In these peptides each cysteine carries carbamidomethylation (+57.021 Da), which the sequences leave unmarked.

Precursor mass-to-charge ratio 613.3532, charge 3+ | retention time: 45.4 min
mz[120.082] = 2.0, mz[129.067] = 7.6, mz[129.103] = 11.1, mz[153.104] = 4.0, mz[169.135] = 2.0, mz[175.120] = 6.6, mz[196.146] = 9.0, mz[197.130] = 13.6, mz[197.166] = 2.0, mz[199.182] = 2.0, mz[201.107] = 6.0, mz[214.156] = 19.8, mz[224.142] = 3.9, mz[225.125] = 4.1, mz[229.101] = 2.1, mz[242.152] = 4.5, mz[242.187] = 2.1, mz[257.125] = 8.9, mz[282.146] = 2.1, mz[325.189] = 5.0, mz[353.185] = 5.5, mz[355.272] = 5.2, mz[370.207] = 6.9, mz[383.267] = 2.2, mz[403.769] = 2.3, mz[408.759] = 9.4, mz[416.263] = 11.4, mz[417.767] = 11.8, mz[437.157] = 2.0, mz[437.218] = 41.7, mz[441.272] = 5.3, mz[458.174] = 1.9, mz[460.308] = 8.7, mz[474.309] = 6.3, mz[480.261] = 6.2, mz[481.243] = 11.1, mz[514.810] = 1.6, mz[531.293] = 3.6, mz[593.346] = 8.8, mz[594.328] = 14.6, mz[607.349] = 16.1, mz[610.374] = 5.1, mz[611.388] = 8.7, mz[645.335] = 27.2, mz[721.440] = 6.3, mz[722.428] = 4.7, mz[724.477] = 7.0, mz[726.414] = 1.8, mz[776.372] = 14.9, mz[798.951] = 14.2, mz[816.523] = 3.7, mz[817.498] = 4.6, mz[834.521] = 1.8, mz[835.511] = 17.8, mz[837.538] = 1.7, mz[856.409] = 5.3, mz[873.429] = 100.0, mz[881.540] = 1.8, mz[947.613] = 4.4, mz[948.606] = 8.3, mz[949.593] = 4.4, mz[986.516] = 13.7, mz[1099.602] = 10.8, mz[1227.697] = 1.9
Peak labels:
ion	m/z
y1 +R	175.120
y3 +QI	416.263
y4 +D	531.293
y5 +N	645.335
y6 +M	776.372
y7 +P	873.429
y7++	437.218
y8 +L	986.516
y9 +L	1099.602
y10 +K	1227.697
y14++	798.951
b2 +QI	242.152
b4 +GA	370.207
y7-NH3	856.409
y12-NH3++	726.414
b2-H2O	224.142
b2-NH3	225.125
b3-NH3	282.146
b4-NH3	353.185
b5-H2O	480.261
b5-NH3	481.243
b6-H2O	593.346
b6-NH3	594.328
b7-H2O	721.440
b7-NH3	722.428
b8-H2O	834.521
b8-NH3	835.511
b8-H2O++	417.767
b9-H2O	947.613
b9-NH3	948.606
b9-H2O++	474.309
a2	214.156
precursor-H2O+++	607.349
GA internal	129.067
PM-CO internal	201.107
PM internal	229.101
LK internal	242.187
GAQ internal	257.125
LKL internal	355.272
PMND internal	458.174
Rank 1: QIGAQLKLLPMNDQIR (almost certain)
Mods: none | Molecular formula: C80H140N24O23S | Calculated monoisotopic mass: 1837.0244 Da | Protein match: Uracil phosphoribosyltransferase homolog (UPRT, Q96BW1) | Location: 105-120 | Observed mass: 1837.038 Da

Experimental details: The sample comes from Homo sapiens. The proteins had been digested by trypsin. Fragmentation method: HCD.